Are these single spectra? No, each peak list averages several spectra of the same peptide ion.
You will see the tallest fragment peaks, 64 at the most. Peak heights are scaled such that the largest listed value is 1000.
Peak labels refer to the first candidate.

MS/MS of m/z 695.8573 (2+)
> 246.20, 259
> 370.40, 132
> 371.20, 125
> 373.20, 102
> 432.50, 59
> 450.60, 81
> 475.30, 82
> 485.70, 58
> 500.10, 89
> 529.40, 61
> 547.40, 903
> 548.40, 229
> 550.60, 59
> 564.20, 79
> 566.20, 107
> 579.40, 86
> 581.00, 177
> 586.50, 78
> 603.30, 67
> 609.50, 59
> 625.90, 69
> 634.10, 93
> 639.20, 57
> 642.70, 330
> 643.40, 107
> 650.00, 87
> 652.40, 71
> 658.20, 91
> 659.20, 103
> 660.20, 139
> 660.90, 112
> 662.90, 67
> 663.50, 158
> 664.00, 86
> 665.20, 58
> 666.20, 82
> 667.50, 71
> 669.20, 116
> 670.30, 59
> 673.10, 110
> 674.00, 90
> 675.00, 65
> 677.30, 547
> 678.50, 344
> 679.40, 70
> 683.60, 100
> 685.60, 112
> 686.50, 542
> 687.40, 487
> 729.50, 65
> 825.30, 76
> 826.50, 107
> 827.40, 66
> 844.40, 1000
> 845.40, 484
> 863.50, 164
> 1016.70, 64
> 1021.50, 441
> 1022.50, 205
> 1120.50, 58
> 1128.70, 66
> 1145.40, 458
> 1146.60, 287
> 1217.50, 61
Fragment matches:
246.20: y2 +AR
547.40: y5 +ATE
825.30: y7 +YD
1021.50: y9 +PV
639.20: y11++ +VR
667.50: y12++ +G
370.40: b4
566.20: b6 +PV
729.50: b7 +Y
844.40: b8 +D
1016.70: b10 +AT
1145.40: b11 +E
529.40: y5-H2O
826.50: b8-H2O
1128.70: b11-NH3
686.50: parent-H2O++
845.40: b8 M+1
1022.50: y9 M+1
1146.60: b11 M+1
Peptide: GGVRPVYDATEAR - 99%
PTMs: none
Formula: C59H95N19O20
Calculated monoisotopic mass: 1389.7001 Da
Explained intensity: 49%
Backbone bonds with an ion: 8 of 12
Protein match: Succinate--CoA ligase [ADP-forming] subunit beta, mitochondrial (SPCC1620.08, O94415)
Location: 87-99
Taxon: Schizosaccharomyces pombe

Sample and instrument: The sample originates from Schizosaccharomyces pombe. Ion dissociation was performed by CID. Fragment tolerance: 0.5 m/z.